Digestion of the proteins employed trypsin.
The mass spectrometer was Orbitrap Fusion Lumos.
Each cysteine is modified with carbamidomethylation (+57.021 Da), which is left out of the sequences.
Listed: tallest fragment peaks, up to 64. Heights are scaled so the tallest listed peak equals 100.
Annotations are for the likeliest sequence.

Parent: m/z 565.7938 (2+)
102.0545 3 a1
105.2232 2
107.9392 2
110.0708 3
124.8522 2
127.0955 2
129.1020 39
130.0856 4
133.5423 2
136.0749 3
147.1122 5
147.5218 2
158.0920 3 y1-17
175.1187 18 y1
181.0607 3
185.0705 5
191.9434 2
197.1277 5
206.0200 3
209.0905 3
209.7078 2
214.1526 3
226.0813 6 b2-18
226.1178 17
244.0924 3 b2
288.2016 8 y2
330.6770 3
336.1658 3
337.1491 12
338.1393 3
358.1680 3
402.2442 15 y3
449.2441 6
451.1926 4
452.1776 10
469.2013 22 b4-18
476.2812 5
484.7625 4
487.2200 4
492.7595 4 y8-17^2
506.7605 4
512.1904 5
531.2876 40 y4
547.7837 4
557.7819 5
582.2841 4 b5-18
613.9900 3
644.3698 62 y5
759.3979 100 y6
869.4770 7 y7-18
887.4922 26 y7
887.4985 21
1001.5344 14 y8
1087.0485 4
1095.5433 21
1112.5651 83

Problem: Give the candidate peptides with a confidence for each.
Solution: {"ENKDIENLR": 0.99}